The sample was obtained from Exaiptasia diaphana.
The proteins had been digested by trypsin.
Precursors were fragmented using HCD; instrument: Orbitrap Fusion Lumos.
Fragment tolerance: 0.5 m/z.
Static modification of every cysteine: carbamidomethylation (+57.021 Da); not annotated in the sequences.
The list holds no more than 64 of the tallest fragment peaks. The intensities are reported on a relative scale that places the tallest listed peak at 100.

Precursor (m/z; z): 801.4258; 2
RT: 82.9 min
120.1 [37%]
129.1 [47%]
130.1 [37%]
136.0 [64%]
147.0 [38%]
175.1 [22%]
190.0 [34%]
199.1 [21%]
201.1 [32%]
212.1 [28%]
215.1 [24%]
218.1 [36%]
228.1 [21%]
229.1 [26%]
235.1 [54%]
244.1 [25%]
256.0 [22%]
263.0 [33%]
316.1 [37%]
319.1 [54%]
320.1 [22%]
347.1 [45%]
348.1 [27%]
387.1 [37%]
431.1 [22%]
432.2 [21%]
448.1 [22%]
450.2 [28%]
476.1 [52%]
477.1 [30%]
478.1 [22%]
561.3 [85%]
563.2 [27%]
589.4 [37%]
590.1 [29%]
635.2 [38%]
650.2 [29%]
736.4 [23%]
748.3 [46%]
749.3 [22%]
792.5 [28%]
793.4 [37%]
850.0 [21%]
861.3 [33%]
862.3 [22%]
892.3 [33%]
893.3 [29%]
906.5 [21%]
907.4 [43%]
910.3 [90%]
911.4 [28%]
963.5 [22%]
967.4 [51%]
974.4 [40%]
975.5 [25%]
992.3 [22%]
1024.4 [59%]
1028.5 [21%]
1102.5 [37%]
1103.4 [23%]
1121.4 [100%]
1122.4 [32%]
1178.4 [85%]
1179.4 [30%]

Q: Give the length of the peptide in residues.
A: Residues: 15.

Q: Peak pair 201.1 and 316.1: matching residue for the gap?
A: Spacing 115.0 -> aspartate (D), residue mass 115.0.

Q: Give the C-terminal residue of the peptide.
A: Lysine (K).

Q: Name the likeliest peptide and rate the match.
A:
  AEDAIQLILSQTGDK, probability 99%

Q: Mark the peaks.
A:
147.0	y1
319.1	y3
635.2	y6
748.3	y7
861.3	y8
431.1	y8^2
974.4	y9
1102.5	y10
201.1	b2
316.1	b3
387.1	b4
967.4	b9
244.1	y2-18
792.5	precursor-18^2
749.3	y7 isotope
862.3	y8 isotope
975.5	y9 isotope
1103.4	y10 isotope